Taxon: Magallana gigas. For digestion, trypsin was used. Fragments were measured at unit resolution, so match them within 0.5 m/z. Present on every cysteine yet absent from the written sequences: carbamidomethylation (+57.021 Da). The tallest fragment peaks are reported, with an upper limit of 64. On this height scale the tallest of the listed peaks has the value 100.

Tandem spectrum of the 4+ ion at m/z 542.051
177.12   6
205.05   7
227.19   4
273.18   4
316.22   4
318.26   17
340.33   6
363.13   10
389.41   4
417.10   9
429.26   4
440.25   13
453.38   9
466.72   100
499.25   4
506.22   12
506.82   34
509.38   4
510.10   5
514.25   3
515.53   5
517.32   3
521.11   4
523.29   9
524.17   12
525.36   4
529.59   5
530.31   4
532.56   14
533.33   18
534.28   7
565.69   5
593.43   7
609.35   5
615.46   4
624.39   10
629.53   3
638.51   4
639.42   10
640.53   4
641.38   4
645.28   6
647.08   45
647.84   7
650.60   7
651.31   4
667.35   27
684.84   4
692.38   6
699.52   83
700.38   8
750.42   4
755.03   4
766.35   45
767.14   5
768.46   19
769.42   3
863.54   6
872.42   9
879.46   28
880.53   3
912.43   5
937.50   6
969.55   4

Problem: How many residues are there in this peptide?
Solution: 19 residues long.

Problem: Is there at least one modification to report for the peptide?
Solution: No, none.

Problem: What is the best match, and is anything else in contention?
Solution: ILIIGEEPDVPYERPPLSK [0.99]

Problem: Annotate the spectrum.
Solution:
  363.13 y9³⁺
  593.43 y10²⁺
  699.52 y12²⁺
  466.72 y12³⁺
  647.08 y17³⁺
  227.19 b2
  340.33 b3
  453.38 b4
  639.42 b6
  768.46 b7
  523.29 y5-H2O
  524.17 y5-NH3
  750.42 b7-H2O
  525.36 y5-NH3 isotope
  640.53 b6 isotope
  769.42 b7 isotope

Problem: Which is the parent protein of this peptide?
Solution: Apoptosis-inducing factor 1, mitochondrial (A0A8W8L5M8), residues 160 to 178; number of other genes with the same peptide: 1.